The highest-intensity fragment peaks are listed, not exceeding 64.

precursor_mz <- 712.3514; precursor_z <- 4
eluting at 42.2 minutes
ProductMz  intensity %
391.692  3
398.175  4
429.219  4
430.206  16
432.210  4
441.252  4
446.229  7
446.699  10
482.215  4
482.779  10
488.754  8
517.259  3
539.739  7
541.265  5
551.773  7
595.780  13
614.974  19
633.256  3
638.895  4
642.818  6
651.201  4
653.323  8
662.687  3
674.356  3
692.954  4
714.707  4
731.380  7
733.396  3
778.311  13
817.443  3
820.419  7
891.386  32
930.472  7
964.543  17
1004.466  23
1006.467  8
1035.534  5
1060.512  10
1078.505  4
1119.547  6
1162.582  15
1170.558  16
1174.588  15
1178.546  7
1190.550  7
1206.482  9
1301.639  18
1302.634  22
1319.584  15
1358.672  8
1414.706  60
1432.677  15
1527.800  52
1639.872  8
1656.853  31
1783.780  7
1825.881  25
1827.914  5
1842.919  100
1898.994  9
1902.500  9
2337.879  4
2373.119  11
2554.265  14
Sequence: [Carbamidomethyl]-SM[Oxidation]GGKEDLIWELLNQAQEHFGKDK [15%] / SM[Oxidation]GGK[Carbamidomethyl]EDLIWELLNQAQEHFGKDK [10%] / SM[Oxidation]GGKED[Carbamidomethyl]LIWELLNQAQEHFGKDK [5%] / SM[Oxidation]GGKE[Carbamidomethyl]DLIWELLNQAQEHFGKDK [5%]
Fragment matches for the leading candidate:
mz,ion
731.380,y6
1301.639,y11
1414.706,y12
1527.800,y13
1656.853,y14
1842.919,y15
614.974,y15+++
778.311,b7
891.386,b8
1004.466,b9
1190.550,b10
595.780,b10++
1319.584,b11
1432.677,b12
1170.558,y10-NH3
820.419,y14-NH3++
1825.881,y15-NH3
1302.634,y11 iso1

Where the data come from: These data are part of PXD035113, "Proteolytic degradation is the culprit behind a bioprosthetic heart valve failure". The sample derives from Homo sapiens. Cleaved with trypsin. Instrument of acquisition: maXis.